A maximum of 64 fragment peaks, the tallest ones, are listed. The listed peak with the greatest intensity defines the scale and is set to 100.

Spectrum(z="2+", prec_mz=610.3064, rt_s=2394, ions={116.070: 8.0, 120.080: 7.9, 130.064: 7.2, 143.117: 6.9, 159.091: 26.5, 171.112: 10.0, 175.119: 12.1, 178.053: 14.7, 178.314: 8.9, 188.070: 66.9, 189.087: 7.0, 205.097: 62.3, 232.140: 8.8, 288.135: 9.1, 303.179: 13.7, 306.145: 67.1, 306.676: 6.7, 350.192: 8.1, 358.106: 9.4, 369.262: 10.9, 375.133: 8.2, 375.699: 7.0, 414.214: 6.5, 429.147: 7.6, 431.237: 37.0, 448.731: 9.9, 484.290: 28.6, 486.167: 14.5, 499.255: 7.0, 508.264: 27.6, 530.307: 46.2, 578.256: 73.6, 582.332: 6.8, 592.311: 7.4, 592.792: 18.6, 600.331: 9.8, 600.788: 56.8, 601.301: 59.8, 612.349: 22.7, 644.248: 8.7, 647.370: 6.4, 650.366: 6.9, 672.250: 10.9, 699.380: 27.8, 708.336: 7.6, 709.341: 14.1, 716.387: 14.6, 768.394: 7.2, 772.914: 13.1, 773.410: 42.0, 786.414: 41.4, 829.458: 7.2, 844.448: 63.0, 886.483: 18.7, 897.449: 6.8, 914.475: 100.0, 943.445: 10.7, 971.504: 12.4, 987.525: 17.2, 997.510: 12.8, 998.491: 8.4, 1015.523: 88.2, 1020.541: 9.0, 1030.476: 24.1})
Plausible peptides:
1. RVLDQSSQTW | high
PTMs: none; Elemental formula: C52H82N16O18; Calculated mass: 1218.5993 Da; Mass error: -0.9 ppm; Matched intensity: 48%; Cleavages seen: 7 of 9; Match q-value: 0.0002; Peptide ends: one end was not made by the enzyme; Order not fixed by the main ion series: R1-L3
Annotation: 914.475 is b8, 1015.523 is b9, 306.145 is y2, 205.097 is y1, 601.301 is prec-H2O^2+, 786.414 is b7, 484.290 is b4, 699.380 is b6, 508.264 is b9^2+, 159.091 is immonium W, 612.349 is b5, 886.483 is a8, 987.525 is a9, 997.510 is b9-H2O, 369.262 is b3, 448.731 is b8-H2O^2+, 288.135 is y2-H2O, 998.491 is b9-NH3, 350.192 is b6^2+, 768.394 is b7-H2O, 499.255 is b9-H2O^2+, 897.449 is b8-NH3, 306.676 is b5^2+

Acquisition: Species in the dataset: Yarrowia lipolytica and Rhodotorula toruloides. Cleaved with trypsin. Fragmentation = HCD.